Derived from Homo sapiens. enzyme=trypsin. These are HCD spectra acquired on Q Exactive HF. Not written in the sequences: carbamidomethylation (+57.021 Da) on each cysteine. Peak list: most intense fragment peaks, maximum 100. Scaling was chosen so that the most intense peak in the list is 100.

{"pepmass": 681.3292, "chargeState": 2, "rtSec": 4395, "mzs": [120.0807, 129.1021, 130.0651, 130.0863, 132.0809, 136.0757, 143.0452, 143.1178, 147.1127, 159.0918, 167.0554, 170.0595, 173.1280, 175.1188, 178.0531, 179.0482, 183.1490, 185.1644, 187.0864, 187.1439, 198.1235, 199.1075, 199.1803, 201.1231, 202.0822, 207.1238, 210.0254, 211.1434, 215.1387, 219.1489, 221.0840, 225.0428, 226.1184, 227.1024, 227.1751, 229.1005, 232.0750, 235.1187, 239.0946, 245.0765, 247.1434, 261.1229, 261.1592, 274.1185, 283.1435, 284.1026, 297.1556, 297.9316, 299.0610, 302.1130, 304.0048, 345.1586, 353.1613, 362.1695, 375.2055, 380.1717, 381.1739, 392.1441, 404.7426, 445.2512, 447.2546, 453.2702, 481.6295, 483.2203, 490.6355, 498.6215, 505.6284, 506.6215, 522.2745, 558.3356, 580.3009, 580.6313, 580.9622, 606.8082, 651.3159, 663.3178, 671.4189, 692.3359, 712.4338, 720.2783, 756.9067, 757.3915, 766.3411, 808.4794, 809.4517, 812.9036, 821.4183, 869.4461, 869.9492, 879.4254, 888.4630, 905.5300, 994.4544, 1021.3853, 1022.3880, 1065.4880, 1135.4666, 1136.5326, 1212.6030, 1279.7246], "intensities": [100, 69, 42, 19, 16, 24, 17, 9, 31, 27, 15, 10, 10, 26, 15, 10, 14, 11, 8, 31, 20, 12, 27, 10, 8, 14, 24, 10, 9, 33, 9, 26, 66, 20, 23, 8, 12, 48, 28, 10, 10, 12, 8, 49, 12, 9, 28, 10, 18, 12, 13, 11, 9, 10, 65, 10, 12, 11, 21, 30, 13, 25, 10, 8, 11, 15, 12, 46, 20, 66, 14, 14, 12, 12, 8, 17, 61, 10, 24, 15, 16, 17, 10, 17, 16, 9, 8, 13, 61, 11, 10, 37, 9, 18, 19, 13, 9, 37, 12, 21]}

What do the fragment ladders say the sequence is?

With m/z 681.3292 and charge 2+, the precursor has a neutral mass of 1360.644 Da.

The y-ion series, read from the C-terminus, with a start of 19.018 (water plus a proton):
y1 147.1127: +128.0949 = K
y3 375.2055: +228.0928 = tentatively D + L/I, or E + V, or M + P, or N + N, order unknown
y4 522.2745: +147.0690 = F
y5 651.3159: +129.0414 = E
y6 766.3411: +115.0252 = D
y7 879.4254: +113.0843 = L/I
y8 994.4544: +115.0290 = D
y9 1065.4880: +71.0336 = A
y10 1136.5326: +71.0446 = A
Intact peptide (MH+) less the final y ion: 225.12 = tentatively P + Q, order unknown

Stepping through the b ions from the N-terminus, beginning from a proton (1.007):
b2 226.1184: +225.1111 = tentatively P + Q, order unknown
b3 297.1556: +71.0372 = A
b ion 483.2203: +186.0647 = tentatively W, or A + D, or E + G, order unknown

So far the sequence reads [225.1111 Da]AADLDEF[228.0928 Da]K, with masses in place of the unread parts. L is written for L/I.

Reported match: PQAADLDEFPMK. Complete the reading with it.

PQ weighs 225.111, for the gap of 225.1111.
PM weighs 228.093, for the gap of 228.0928.
The peptide's calculated mass is 1360.633 Da.

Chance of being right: 99%
Ions assigned: F immonium at 120.0807 | y1-18 at 129.1021 | b2 at 226.1184 | y3 at 375.2055 | y10 at 1136.5326 | y1 at 147.1127 | b3 at 297.1556 | y4 at 522.2745 | a2 at 198.1235 | y1-17 at 130.0863 | y9 at 1065.4880 | internal DEF at 392.1441 | y7 at 879.4254 | y6 at 766.3411 | y8 at 994.4544 | y5 at 651.3159 | b5 at 483.2203